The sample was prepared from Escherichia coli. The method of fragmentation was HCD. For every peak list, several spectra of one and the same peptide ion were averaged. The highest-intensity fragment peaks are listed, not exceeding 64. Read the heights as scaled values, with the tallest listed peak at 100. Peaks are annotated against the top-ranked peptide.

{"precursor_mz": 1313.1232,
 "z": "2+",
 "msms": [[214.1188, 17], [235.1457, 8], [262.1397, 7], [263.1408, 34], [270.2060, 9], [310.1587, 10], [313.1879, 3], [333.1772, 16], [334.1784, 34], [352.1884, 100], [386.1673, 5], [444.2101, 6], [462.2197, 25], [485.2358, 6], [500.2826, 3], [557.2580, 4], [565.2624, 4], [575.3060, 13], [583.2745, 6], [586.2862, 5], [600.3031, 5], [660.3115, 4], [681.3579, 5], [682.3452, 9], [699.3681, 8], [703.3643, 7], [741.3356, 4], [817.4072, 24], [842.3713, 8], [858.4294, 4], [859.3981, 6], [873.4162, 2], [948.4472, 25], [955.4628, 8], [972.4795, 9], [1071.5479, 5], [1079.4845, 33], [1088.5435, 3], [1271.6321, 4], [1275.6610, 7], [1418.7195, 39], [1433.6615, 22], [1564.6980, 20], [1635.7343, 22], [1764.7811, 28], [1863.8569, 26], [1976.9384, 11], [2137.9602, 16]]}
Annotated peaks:
ion	m/z
b2	214.12
y2	262.14
b3	313.19
y3	333.18
int NVGD	386.17
y4-H2O	444.21
y4	462.22
b5	485.24
y5	575.31
b6	586.29
b7-H2O	681.36
b7-NH3	682.35
b7	699.37
y6	703.36
y7	817.41
b8-NH3	842.37
b8	859.40
y8	948.45
b9-NH3	955.46
b9	972.48
b10	1071.55
y9	1079.48
b12	1271.63
Likeliest peptide: VNVGDTLC[Carbamidomethyl]IVEAM[Oxidation]KMMNQIEADK
ID confidence: good
Elemental formula: C108H185N29O38S4
Calculated monoisotopic mass: 2624.2318 Da
Explained intensity: 37%
Order not shown by the fragments: V1-N2, G4-D5, E11-A12, M13-K14, D22-K23